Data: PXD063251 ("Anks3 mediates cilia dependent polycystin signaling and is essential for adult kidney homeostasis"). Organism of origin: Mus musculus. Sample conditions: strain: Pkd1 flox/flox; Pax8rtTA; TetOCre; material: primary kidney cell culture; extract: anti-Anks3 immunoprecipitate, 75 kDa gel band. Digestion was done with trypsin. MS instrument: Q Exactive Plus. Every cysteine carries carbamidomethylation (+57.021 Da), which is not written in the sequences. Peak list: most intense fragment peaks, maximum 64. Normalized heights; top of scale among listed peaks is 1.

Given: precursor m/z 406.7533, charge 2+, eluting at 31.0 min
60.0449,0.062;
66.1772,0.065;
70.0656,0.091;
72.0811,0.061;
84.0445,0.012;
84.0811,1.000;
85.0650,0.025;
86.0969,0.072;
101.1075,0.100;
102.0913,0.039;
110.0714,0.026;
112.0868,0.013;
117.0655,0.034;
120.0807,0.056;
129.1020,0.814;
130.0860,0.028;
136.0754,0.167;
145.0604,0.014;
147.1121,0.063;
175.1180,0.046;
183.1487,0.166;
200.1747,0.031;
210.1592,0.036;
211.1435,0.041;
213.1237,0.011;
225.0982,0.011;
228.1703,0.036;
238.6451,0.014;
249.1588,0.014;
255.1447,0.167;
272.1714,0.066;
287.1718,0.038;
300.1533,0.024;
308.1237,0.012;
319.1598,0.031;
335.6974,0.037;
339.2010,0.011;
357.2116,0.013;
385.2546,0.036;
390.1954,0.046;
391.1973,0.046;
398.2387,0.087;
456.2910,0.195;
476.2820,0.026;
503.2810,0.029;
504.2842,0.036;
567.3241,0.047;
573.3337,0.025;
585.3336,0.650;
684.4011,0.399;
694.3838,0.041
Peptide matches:
* KVEALPR (prob. 99%)
Mods: none | Calculated monoisotopic mass: 811.4916 Da | Precursor error: +0.6 ppm | Matched intensity: 62% | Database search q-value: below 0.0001 | Protein match: Ladinin-1 (Lad1, P57016) | Protein positions: 135-141 | Organism: Mus musculus | Measured neutral mass: 811.492 Da
Fragment annotation:
  84.08 imm K-NH3
  585.33 y5
  684.40 y6
  456.29 y4
  255.14 y2-NH3
  101.11 a1
  70.07 imm P
  398.24 p-NH3(2+)
  86.10 imm L/I
  272.17 y2
  72.08 imm V
  567.32 y5-H2O
  175.12 y1
  211.14 b2-NH3
  210.16 b2-H2O
  385.25 y3
  228.17 b2
  200.17 a2
  300.15 int(VEA)
  357.21 b3
  112.09 imm R-NH3
  84.04 imm E-H2O
  339.20 b3-H2O
Another precursor seems to contribute: SGYLAGDK/2 at m/z 405.70, with b2 145.06, y1 147.11, b3 308.12, y3 319.16, y4 390.20, y5 503.28